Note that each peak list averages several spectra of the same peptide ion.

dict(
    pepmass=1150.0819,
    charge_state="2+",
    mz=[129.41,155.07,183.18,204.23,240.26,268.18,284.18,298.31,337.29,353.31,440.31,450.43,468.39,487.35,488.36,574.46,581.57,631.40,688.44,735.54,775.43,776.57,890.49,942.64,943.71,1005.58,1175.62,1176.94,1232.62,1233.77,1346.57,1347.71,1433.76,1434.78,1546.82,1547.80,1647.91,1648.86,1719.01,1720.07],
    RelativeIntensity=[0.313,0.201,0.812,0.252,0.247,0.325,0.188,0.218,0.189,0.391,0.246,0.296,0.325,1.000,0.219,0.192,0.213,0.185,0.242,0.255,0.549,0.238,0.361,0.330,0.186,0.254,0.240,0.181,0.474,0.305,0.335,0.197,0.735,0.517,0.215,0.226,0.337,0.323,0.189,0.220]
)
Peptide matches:
1) IGPISLATLSNGGLDDSGGSPWGK (confident, 99%)
Modified residues: none
Chemical formula: C100H159N27O35
Theoretical neutral mass: 2298.1492 Da
Cleavages seen: 17 of 23
Peak labels: y(4) 487.35, y(15) 1433.76, y(8) 775.43, y(15) isotope 1434.78, y(13) 1232.62, a(4) 353.31, y(9) 890.49, y(17) 1647.91, y(14) 1346.57, b(3) 268.18, b(5) 468.39, y(17) isotope 1648.86, y(13) isotope 1233.77, b(5)-H2O 450.43, b(8)-H2O 735.54, y(10) 1005.58, y(2) 204.23, a(3) 240.26, a(5) 440.31, y(7) 688.44, y(12) 1175.62, y(8) isotope 776.57, y(16) isotope 1547.80, y(18) isotope 1720.07, y(4) isotope 488.36, y(16) 1546.82, b(6) 581.57, y(14) isotope 1347.71, y(5) 574.46, y(18) 1719.01, y(6) 631.40

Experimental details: Organism of origin: Zea mays. Method used for fragmentation: HCD. MS2 resolution: low (0.5 m/z tolerance).